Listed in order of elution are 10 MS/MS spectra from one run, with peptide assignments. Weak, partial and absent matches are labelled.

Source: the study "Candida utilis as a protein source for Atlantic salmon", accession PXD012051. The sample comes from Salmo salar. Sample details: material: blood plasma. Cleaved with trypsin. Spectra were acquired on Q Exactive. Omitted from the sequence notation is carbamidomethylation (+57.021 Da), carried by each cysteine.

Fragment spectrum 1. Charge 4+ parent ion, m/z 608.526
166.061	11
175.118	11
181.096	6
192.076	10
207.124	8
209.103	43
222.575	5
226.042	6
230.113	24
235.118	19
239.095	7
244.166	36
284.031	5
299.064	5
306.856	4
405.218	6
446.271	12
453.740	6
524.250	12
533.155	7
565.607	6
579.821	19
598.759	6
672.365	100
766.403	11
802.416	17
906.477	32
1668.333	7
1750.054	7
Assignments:
y1: 175.12
y4: 446.27
y6: 672.37
y7++: 405.22
y8: 906.48
y8++: 453.74
b2: 209.10
int(HP-CO): 207.12
int(HP): 235.12
Rank 1: AHCDFSTGHTCIHPHPESIAR with an M+1 precursor 90%
PTMs: only the fixed ones
Bond coverage: 6 of 20
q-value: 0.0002
Precursor neutral mass: 2430.075 Da (M+1 peak)
Stretches of unproven order: A1-H2, C3-H13, P16-E17, S18-A20

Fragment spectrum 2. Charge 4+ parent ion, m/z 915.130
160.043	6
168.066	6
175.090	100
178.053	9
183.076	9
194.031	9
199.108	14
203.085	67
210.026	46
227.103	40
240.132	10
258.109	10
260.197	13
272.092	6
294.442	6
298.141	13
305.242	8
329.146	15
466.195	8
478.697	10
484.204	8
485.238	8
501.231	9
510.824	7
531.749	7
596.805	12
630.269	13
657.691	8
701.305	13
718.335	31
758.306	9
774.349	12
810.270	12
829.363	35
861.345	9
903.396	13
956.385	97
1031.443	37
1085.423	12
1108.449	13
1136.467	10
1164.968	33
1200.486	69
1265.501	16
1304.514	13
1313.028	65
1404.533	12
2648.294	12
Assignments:
y2: 260.20
y19++: 1108.45
y20+++: 758.31
y23++: 1265.50
b2: 203.09
b7: 774.35
b8: 903.40
b9: 1031.44
b18++: 956.39
a2: 175.09
int(EAG): 258.11
int(PEA): 298.14
int(AQE): 329.15
int(EQPE): 484.20
int(QEKD): 501.23
Rank 1: AMAQEKDEQPEAGGCTHASEQMGVLCPTGCELK plus a calcium ion in place of two protons (+37.947 Da), site not determined 40%
Precursor neutral mass: 3656.491 Da

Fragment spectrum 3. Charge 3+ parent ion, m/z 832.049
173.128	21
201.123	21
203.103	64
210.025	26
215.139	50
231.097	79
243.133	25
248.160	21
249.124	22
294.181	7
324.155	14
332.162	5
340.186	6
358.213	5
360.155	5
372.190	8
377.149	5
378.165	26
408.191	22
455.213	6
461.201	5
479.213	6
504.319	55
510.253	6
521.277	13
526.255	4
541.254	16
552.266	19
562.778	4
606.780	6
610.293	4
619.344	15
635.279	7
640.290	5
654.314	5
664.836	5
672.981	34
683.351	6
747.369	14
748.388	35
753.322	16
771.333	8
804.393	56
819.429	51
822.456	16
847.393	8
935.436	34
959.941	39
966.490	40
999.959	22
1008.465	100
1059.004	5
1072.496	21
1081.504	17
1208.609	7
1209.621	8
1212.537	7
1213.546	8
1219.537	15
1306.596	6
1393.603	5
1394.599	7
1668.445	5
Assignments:
y2: 248.16
y3: 408.19
y4: 521.28
y6: 747.37
y7: 804.39
y8: 935.44
y9: 1072.50
y10++: 610.29
y11: 1306.60
y12: 1393.60
y17++: 959.94
y18++: 1008.47
y19++: 1059.00
b2: 231.10
b3: 378.17
b4: 479.21
y18-NH3++: 999.96
b3-H2O: 360.16
b4-H2O: 461.20
a2: 203.10
int(EL-CO): 215.14
int(EL): 243.13
int(FT): 249.12
int(PPE): 324.16
int(PEL): 340.19
int(PELD): 455.21
int(PELDA): 526.26
int(PPELD): 552.27
y12 iso1: 1394.60
Rank 1: TEFTPPELDASSFHMGPELCTK 99%
PTMs: only the fixed ones
Bond coverage: 14 of 21
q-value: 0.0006
Precursor neutral mass: 2493.125 Da
Stretches of unproven order: T1-E2, P6-A10, P17-E18, T21-K22

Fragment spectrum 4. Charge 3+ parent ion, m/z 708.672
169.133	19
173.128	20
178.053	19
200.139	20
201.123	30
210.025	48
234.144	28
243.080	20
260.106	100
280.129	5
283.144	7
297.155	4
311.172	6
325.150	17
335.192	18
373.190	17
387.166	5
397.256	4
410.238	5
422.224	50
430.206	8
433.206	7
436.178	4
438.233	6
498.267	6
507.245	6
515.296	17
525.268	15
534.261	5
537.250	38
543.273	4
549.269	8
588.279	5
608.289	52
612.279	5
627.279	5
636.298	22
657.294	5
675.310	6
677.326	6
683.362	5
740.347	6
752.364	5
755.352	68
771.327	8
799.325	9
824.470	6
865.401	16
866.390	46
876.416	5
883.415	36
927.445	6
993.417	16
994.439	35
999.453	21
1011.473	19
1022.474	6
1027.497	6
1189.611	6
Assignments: no assignments
Rank 1: unknown
Precursor neutral mass: 2122.994 Da

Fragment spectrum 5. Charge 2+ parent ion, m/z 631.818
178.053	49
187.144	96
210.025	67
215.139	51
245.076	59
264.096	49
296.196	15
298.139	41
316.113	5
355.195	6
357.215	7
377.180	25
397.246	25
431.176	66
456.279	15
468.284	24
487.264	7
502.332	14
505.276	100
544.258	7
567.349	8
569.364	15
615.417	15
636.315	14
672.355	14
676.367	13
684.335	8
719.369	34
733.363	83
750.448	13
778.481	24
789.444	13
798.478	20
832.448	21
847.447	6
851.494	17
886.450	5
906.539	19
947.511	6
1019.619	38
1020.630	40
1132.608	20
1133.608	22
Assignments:
y4: 431.18
y5: 544.26
y8: 886.45
b2: 264.10
b3: 377.18
b6: 719.37
b7: 832.45
y2-H2O: 245.08
y3-H2O: 316.11
int(PAE): 298.14
int(LDKV): 456.28
Rank 1: [+43.0058]-GYLDKVLPAED 35%
Precursor neutral mass: 1261.621 Da

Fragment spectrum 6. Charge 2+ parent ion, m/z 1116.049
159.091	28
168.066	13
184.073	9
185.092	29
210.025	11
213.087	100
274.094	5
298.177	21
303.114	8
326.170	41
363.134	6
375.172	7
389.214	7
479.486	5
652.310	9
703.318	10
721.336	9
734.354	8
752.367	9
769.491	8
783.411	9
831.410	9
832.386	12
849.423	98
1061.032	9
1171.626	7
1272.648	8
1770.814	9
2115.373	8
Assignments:
y3: 389.21
y6: 752.37
y7: 849.42
y10: 1272.65
b3: 375.17
b7: 831.41
y6-H2O: 734.35
y7-NH3: 832.39
int(M[+15.9949]NT): 363.13
int(PPEHQN): 703.32
Rank 1: LM[+15.9949]NTQNIQFLYPPEHQNK 90%
PTMs: oxidation on M2
Bond coverage: 6 of 17
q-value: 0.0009
Precursor neutral mass: 2230.083 Da
Stretches of unproven order: L1-N3, T4-I7, F9-Y11, P13-H15, Q16-K18

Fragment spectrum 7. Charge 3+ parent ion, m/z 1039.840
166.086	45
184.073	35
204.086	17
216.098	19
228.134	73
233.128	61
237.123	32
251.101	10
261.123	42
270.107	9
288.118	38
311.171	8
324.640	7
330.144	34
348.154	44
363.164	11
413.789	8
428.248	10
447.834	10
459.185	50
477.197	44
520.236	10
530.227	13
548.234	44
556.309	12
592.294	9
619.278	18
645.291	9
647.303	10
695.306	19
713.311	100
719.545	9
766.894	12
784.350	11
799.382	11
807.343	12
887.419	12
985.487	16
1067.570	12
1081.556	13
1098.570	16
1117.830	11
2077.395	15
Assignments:
y1: 166.09
y2: 237.12
y6: 713.31
y7: 784.35
b2: 228.13
b4: 428.25
b5: 556.31
b9: 985.49
b10: 1098.57
y3-H2O: 348.15
y6-H2O: 695.31
b10-NH3: 1081.56
int(SEA-H2O): 270.11
int(SEA): 288.12
int(QYA): 363.16
int(PYSE): 477.20
int(PYSEA): 548.23
Rank 1: VQLSQSLDNLQQYAQTTSQSLAPYSEAF 90%
PTMs: none
Bond coverage: 9 of 27
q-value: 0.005
Precursor neutral mass: 3116.498 Da
Stretches of unproven order: V1-Q2, L3-S4, S6-N9, Q11-L21, P23-E26

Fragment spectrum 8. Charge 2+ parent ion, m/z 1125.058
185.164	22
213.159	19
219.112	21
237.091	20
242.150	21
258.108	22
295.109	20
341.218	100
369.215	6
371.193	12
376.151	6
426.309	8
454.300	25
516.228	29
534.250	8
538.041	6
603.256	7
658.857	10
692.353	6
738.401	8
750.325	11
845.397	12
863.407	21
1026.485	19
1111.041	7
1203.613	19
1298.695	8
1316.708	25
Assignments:
y2: 237.09
b2: 213.16
b3: 341.22
b4: 454.30
b11: 1203.61
b12: 1316.71
b12-H2O: 1298.70
a2: 185.16
a4: 426.31
int(QL): 242.15
int(GAE): 258.11
int(YM): 295.11
int(LGAE): 371.19
int(PTTTD): 516.23
int(PTTTDS): 603.26
Rank 1: LVQLPTTTDSFLYLGAEYMS 90%
PTMs: none
Bond coverage: 6 of 19
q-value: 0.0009
Precursor neutral mass: 2248.101 Da
Stretches of unproven order: L1-V2, P5-F11, Y13-Y18, M19-S20

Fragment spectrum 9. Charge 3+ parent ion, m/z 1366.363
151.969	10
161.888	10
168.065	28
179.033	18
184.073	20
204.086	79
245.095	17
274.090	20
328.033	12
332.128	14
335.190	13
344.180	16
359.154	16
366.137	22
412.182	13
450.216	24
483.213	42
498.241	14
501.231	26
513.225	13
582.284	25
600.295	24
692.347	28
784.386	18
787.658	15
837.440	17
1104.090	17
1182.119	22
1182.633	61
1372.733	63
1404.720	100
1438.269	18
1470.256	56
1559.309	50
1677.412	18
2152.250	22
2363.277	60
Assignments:
y3: 335.19
y4: 450.22
y6: 692.35
y20++: 1182.63
y25++: 1470.26
b4: 359.15
b6: 501.23
b7: 600.30
b5-H2O: 412.18
b6-H2O: 483.21
b7-H2O: 582.28
b9-H2O: 784.39
int(TIE): 344.18
Rank 1: GTEAAAVTTIEIM[+15.9949]PMSLPDTIMLN[+0.9840]RPFLLFILEDSTK with an M+1 precursor 35% / GTEAAAVTTIEIM[+15.9949]PMSLPDTIMLNRPFLLFILEDSTK with an M+2 precursor 15% / GTEAAAVTTIEIMPM[+15.9949]SLPDTIMLNRPFLLFILEDSTK with an M+2 precursor 10%
Precursor neutral mass: 4096.067 Da (M+1 peak)

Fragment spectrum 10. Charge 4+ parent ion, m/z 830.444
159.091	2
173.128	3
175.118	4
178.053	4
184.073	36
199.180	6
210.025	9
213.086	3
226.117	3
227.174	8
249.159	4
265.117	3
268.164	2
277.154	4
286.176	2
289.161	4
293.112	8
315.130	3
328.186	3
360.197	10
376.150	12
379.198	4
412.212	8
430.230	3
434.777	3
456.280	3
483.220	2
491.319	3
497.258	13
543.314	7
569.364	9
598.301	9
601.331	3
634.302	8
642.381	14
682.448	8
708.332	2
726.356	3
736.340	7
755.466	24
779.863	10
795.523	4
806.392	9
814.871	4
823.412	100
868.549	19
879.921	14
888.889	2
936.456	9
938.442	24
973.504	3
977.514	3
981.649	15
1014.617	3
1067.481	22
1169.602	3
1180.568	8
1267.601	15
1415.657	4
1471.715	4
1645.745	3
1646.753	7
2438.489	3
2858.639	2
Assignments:
y1: 175.12
y2: 289.16
b4: 430.23
b5: 543.31
b6: 642.38
b7: 755.47
b8: 868.55
b8++: 434.78
b9++: 491.32
Rank 1: SVKDLVLLLFETALLSSGFTLDDPQTHSNR with an M+2 precursor 45% / SVKDLVILLFETALLSSGFTLDDPQTHSNR with an M+2 precursor 45%
I/L variants: identical fragment masses.
Precursor neutral mass: 3317.747 Da (M+2 peak)